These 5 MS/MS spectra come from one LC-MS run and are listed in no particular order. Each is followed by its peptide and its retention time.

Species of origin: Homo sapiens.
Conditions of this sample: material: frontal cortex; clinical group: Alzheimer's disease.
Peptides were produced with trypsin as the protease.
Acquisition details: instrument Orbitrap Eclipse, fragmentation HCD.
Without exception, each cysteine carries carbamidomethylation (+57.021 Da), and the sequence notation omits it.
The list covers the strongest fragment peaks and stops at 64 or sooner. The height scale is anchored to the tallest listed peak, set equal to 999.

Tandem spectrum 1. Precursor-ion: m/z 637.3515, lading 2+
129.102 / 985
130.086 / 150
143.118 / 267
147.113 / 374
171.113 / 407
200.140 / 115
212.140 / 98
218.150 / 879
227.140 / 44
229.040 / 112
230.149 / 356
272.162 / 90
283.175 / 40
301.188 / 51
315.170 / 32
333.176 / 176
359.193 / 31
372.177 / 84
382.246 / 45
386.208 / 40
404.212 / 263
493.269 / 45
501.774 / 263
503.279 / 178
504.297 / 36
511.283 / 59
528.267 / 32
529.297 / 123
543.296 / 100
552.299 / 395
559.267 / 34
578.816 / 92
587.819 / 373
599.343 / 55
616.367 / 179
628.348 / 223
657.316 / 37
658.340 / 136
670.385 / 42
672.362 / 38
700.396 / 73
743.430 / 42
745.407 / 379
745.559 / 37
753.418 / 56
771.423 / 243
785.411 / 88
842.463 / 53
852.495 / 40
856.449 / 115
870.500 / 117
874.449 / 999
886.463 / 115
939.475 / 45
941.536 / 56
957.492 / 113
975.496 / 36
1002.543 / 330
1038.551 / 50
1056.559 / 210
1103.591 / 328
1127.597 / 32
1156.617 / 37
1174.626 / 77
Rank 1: VATKEELVADAK
Estimated probability: 0.99
Fragment ions:
129.102 / 985 y1-H2O
130.086 / 150 y1-NH3
143.118 / 267 a2
147.113 / 374 y1
171.113 / 407 b2
200.140 / 115 y2-H2O
212.140 / 98 int TK-H2O
218.150 / 879 y2
227.140 / 44 ?
229.040 / 112 ?
230.149 / 356 int TK
272.162 / 90 b3
283.175 / 40 int ATK-H2O
301.188 / 51 int ATK
315.170 / 32 y3-H2O
333.176 / 176 y3
359.193 / 31 int TKE
372.177 / 84 int EEL
382.246 / 45 b4-H2O
386.208 / 40 y4-H2O
404.212 / 263 y4
493.269 / 45 y9-NH3 2+
501.774 / 263 y9 2+
503.279 / 178 y5
504.297 / 36 ?
511.283 / 59 b5-H2O
528.267 / 32 ?
529.297 / 123 b5
543.296 / 100 y10-H2O 2+
552.299 / 395 y10 2+
559.267 / 34 ?
578.816 / 92 y11-H2O 2+
587.819 / 373 y11 2+
599.343 / 55 y6-NH3
616.367 / 179 y6
628.348 / 223 parent-H2O 2+
657.316 / 37 ?
658.340 / 136 b6
670.385 / 42 ?
672.362 / 38 ?
700.396 / 73 ?
743.430 / 42 a7
745.407 / 379 y7
745.559 / 37 ?
753.418 / 56 b7-H2O
771.423 / 243 b7
785.411 / 88 ?
842.463 / 53 ?
852.495 / 40 ?
856.449 / 115 y8-H2O
870.500 / 117 b8
874.449 / 999 y8
886.463 / 115 ?
939.475 / 45 ?
941.536 / 56 b9
957.492 / 113 ?
975.496 / 36 ?
1002.543 / 330 y9
1038.551 / 50 b10-H2O
1056.559 / 210 b10
1103.591 / 328 y10
1127.597 / 32 b11
1156.617 / 37 y11-H2O
1174.626 / 77 y11
tR = 39.0 min

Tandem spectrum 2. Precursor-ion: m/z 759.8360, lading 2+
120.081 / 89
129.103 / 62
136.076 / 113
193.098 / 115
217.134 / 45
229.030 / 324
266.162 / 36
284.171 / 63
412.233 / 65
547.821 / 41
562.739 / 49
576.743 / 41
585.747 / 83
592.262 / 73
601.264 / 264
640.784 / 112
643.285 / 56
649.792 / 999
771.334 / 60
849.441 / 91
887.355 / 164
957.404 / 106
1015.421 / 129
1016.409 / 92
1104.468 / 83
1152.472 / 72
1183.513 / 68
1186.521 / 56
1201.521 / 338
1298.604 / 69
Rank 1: GYPPFWDEDQHK
Estimated probability: 0.99
Fragment ions:
120.081 / 89 immonium F
129.103 / 62 y1-H2O
136.076 / 113 immonium Y
193.098 / 115 a2
217.134 / 45 ?
229.030 / 324 ?
266.162 / 36 y2-H2O
284.171 / 63 y2
412.233 / 65 y3
547.821 / 41 ?
562.739 / 49 ?
576.743 / 41 ?
585.747 / 83 ?
592.262 / 73 y9-H2O 2+
601.264 / 264 y9 2+
640.784 / 112 y10-H2O 2+
643.285 / 56 int PPFWD
649.792 / 999 y10 2+
771.334 / 60 y6
849.441 / 91 ?
887.355 / 164 ?
957.404 / 106 y7
1015.421 / 129 ?
1016.409 / 92 ?
1104.468 / 83 y8
1152.472 / 72 ?
1183.513 / 68 y9-H2O
1186.521 / 56 ?
1201.521 / 338 y9
1298.604 / 69 ?
tR = 96.5 min

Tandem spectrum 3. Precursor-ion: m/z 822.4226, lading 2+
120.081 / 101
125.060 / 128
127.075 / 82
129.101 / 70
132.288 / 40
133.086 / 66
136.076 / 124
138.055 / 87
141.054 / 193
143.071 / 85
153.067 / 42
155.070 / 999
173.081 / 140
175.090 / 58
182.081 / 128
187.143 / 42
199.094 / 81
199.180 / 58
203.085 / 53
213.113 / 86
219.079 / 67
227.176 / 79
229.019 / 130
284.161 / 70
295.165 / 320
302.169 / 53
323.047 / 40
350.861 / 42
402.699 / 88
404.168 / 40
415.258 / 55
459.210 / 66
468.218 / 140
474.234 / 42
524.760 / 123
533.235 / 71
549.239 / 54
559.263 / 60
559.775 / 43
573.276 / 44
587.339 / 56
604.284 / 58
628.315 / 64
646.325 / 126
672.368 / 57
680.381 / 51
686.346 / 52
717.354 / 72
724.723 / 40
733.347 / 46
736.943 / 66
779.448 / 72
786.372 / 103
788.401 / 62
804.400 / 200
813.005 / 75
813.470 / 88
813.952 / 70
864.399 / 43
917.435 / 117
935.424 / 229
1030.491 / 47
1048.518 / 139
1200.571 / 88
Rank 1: AMTTGAIAAM(+15.99)LSTILY
Estimated probability: 0.95
Fragment ions:
120.081 / 101 ?
125.060 / 128 ?
127.075 / 82 ?
129.101 / 70 ?
132.288 / 40 ?
133.086 / 66 ?
136.076 / 124 immonium Y
138.055 / 87 ?
141.054 / 193 ?
143.071 / 85 ?
153.067 / 42 ?
155.070 / 999 ?
173.081 / 140 ?
175.090 / 58 a2
182.081 / 128 y1
187.143 / 42 ?
199.094 / 81 ?
199.180 / 58 ?
203.085 / 53 b2
213.113 / 86 ?
219.079 / 67 ?
227.176 / 79 ?
229.019 / 130 ?
284.161 / 70 int LST-H2O
295.165 / 320 y2
302.169 / 53 int LST
323.047 / 40 ?
350.861 / 42 ?
402.699 / 88 ?
404.168 / 40 ?
415.258 / 55 ?
459.210 / 66 ?
468.218 / 140 ?
474.234 / 42 ?
524.760 / 123 ?
533.235 / 71 b6
549.239 / 54 ?
559.263 / 60 ?
559.775 / 43 ?
573.276 / 44 ?
587.339 / 56 ?
604.284 / 58 ?
628.315 / 64 b7-H2O
646.325 / 126 b7
672.368 / 57 ?
680.381 / 51 ?
686.346 / 52 ?
717.354 / 72 b8
724.723 / 40 ?
733.347 / 46 ?
736.943 / 66 ?
779.448 / 72 ?
786.372 / 103 ?
788.401 / 62 b9
804.400 / 200 ?
813.005 / 75 ?
813.470 / 88 ?
813.952 / 70 ?
864.399 / 43 ?
917.435 / 117 b10-H2O
935.424 / 229 b10
1030.491 / 47 b11-H2O
1048.518 / 139 b11
1200.571 / 88 ?
tR = 111.9 min

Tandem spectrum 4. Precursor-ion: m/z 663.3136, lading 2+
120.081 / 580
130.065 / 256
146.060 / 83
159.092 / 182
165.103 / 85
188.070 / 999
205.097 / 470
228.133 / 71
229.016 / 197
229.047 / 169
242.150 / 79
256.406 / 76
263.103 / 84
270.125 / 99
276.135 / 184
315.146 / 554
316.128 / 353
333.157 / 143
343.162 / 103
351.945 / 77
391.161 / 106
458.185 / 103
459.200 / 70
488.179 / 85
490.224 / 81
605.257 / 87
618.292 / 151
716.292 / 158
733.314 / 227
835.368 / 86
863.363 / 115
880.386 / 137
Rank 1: FQDNLDFIQW
Estimated probability: 0.99
Fragment ions:
120.081 / 580 immonium F
130.065 / 256 ?
146.060 / 83 ?
159.092 / 182 immonium W
165.103 / 85 ?
188.070 / 999 ?
205.097 / 470 y1
228.133 / 71 int NL
229.016 / 197 ?
229.047 / 169 ?
242.150 / 79 int IQ
256.406 / 76 ?
263.103 / 84 int DF
270.125 / 99 ?
276.135 / 184 b2
315.146 / 554 y2-H2O
316.128 / 353 y2-NH3
333.157 / 143 y2
343.162 / 103 int DNL
351.945 / 77 ?
391.161 / 106 b3
458.185 / 103 ?
459.200 / 70 ?
488.179 / 85 b4-NH3
490.224 / 81 ?
605.257 / 87 ?
618.292 / 151 b5
716.292 / 158 b6-NH3
733.314 / 227 b6
835.368 / 86 ?
863.363 / 115 b7-NH3
880.386 / 137 b7
tR = 108.1 min

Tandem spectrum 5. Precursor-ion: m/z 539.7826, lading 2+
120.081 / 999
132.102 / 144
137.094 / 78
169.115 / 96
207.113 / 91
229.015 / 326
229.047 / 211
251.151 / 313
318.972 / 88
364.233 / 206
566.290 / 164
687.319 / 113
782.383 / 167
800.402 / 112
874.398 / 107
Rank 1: LHISDFSFL
Estimated probability: 0.99
Fragment ions:
120.081 / 999 immonium F
132.102 / 144 y1
137.094 / 78 ?
169.115 / 96 ?
207.113 / 91 ?
229.015 / 326 ?
229.047 / 211 ?
251.151 / 313 b2
318.972 / 88 ?
364.233 / 206 b3
566.290 / 164 b5
687.319 / 113 ?
782.383 / 167 b7-H2O
800.402 / 112 b7
874.398 / 107 ?
tR = 100.2 min